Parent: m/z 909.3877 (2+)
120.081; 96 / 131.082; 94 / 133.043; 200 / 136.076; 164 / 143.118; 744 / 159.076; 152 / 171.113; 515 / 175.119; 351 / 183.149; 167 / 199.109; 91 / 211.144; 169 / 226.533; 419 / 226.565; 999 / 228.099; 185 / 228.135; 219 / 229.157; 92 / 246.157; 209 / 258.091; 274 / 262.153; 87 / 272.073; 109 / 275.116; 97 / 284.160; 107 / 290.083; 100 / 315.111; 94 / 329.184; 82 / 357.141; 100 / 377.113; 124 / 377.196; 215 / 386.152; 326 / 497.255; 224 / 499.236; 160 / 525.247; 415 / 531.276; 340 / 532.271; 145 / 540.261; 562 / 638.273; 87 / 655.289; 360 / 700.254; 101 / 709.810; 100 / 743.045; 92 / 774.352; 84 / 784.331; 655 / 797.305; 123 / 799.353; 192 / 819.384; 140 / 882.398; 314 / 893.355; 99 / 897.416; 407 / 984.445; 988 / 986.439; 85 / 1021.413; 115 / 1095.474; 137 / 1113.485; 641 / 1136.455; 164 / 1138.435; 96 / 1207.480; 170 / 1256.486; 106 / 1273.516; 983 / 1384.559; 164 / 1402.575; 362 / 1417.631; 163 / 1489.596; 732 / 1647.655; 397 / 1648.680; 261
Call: AVGTSEC[Carbamidomethyl]ESIEDYMAR (confidence 99%)
Mods: carbamidomethylation on C7 | Formula: C73H116N20O30S2 | Precursor error: +0.0 ppm | Source protein: 4Fe-4S dicluster domain-containing protein (CBS1_01715, A0ABX5QUE9) | Position in protein: 149-164 | Species: Fervidobacterium changbaicum | Termini: one end was not made by the enzyme | Order not fixed by the main ion series: A1-V2
Assigned peaks: int(GT-CO) 131.082; immonium C(cam) 133.043; immonium Y 136.076; a2 143.118; int(GT) 159.076; b2 171.113; y1 175.119; b3 228.135; y2 246.157; int(EC[Carbamidomethyl]-H2O) 272.073; int(EC[Carbamidomethyl]) 290.083; b4 329.184; int(SEC[Carbamidomethyl]) 377.113; y3 377.196; y4 540.261; y5 655.289; y6 784.331; y7 897.416; y8 984.445; y9-H2O 1095.474; y9 1113.485; y10-NH3 1256.486; y10 1273.516; y11-H2O 1384.559; y11 1402.575; y12 1489.596; y14 1647.655

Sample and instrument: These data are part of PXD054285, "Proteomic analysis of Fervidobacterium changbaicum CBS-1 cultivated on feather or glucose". Origin (species): Fervidobacterium changbaicum. Experimental condition: strain: CBS-1; genome: CP026721. Protein cleavage by trypsin. MS/MS acquired on Orbitrap Exploris 480.